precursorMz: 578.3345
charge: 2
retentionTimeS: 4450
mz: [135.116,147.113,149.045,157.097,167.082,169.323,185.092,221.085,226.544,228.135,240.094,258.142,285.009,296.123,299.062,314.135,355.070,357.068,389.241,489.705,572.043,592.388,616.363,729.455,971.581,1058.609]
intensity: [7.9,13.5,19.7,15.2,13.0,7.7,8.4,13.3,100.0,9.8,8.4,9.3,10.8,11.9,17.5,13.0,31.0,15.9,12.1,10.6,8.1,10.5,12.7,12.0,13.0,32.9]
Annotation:
147.113 y1
157.097 a2
167.082 b2-H2O
185.092 b2
258.142 y2-H2O
296.123 b3-H2O
314.135 b3
389.241 y3
616.363 y5
729.455 y6
971.581 y8
1058.609 y9
Proposed peptides: {"PSEILNILEK": "99%"}
PTMs: none | Theoretical neutral mass: 1154.6547 Da | Share of listed intensity explained: 38% | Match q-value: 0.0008 | Specificity: one end was not made by the enzyme

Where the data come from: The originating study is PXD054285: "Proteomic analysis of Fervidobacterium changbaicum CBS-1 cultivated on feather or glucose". Sample: Fervidobacterium changbaicum. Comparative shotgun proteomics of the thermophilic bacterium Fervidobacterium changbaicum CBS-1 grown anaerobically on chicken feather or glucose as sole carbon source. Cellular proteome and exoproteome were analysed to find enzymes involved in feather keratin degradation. Sample conditions: strain: CBS-1; genome: CP026721. Enzyme used for proteolysis: trypsin. Data were collected on Orbitrap Exploris 480.